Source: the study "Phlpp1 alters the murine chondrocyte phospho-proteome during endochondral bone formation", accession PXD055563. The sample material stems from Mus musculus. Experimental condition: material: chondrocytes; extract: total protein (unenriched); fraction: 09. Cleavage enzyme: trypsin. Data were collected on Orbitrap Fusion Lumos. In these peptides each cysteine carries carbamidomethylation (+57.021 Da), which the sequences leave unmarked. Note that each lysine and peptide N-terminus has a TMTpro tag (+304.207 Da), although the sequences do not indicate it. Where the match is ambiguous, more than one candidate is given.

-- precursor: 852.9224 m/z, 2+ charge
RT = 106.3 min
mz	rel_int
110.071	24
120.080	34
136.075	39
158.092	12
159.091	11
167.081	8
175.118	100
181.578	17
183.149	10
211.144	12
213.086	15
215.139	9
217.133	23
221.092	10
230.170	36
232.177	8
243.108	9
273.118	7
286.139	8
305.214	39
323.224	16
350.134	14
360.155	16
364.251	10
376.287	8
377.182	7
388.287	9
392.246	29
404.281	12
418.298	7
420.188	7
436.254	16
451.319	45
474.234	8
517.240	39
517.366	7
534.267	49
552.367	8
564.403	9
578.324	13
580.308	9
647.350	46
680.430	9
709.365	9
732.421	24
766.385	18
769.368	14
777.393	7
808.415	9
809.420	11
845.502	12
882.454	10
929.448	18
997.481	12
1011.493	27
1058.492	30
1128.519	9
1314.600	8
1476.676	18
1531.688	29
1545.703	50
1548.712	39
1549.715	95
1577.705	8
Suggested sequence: SWMGYELPFDR (99%)
PTMs: only the fixed ones
Elemental formula: C73[13C]7H114N16[15N]2O21S
Monoisotopic mass: 1703.8302 Da
Cleavages seen: 8 of 10
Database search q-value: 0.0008
Taxon: Mus musculus
Neutral mass: 1703.830 Da
Ions assigned: 120.080 is immonium F, 136.075 is immonium Y, 158.092 is y(1)-NH3, 159.091 is immonium W, 175.118 is y(1), 273.118 is y(2)-NH3, 305.214 is intact tag, 350.134 is internal GYE, 360.155 is internal PFD, 364.251 is a(1), 392.246 is b(1), 420.188 is y(3)-NH3, 517.240 is y(4)-NH3, 534.267 is y(4), 578.324 is b(2), 647.350 is y(5), 709.365 is b(3), 766.385 is b(4), 929.448 is b(5), 1058.492 is b(6)